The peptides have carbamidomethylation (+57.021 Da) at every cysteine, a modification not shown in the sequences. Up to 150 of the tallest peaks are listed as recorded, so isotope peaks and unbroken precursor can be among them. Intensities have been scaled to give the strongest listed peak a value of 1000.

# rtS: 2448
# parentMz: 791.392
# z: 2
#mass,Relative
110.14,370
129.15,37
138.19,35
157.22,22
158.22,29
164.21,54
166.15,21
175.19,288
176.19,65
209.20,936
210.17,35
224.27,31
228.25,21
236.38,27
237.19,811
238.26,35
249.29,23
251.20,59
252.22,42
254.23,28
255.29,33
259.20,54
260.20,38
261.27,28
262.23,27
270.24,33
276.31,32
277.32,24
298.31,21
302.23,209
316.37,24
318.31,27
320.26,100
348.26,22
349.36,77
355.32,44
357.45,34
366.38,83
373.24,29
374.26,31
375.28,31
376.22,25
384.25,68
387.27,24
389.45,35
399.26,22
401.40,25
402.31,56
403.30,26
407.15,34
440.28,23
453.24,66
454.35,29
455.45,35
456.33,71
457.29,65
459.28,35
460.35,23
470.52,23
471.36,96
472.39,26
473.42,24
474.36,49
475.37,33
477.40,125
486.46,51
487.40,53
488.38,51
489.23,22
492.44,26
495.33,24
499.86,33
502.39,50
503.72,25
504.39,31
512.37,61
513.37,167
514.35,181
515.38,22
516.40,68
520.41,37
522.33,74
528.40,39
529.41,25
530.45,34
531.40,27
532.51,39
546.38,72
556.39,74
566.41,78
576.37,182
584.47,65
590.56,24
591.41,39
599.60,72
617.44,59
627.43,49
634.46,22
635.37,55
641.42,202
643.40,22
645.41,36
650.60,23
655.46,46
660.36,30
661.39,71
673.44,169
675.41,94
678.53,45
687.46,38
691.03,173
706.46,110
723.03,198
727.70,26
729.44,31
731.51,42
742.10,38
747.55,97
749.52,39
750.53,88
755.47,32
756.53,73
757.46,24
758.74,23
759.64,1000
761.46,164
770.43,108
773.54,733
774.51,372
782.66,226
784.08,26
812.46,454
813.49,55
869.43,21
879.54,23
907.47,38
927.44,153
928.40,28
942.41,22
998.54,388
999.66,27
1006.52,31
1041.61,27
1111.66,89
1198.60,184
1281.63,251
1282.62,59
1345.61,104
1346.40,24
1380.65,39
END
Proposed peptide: HVM[Oxidation]SIADHVVQSSR (99%)
Mods: oxidation on M3
Molecular formula: C65H108N22O22S
Theoretical neutral mass: 1580.7729 Da
Share of listed intensity explained: 39%
Cleavages seen: 13 of 13
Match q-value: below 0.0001
Residues whose order the peaks leave open: none
Annotated peaks: y1+ 175.19, a2+ 209.20, b2+ 237.19, y2+ 262.23, y3+ 349.36, b3+ 384.25, b4-H2O+ 453.24, y4-H2O+ 459.28, b4+ 471.36, b4+ isotope 472.39, y4+ 477.40, b5-H2O+ 566.41, y5+ 576.37, a6+ 627.43, b6+ 655.46, y12++ 673.44, y6+ 675.41, y13++ 723.03, b7+ 770.43, p-H2O++ 782.66, y7+ 812.46, y7+ isotope 813.49, b8+ 907.47, y8+ 927.44, y8+ isotope 928.40, y9+ 998.54, y9+ isotope 999.66, b9+ 1006.52, y10+ 1111.66, y11+ 1198.60, y12+ 1345.61

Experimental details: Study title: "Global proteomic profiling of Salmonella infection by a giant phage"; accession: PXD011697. Sample conditions: organism: Salmonella enterica serovar Typhimurium; material: cells; medium: M9CA medium with glucose. Peptides were produced with trypsin as the protease. The instrument was Orbitrap Fusion Lumos. Fragments were measured at unit resolution, so match them within 0.5 m/z.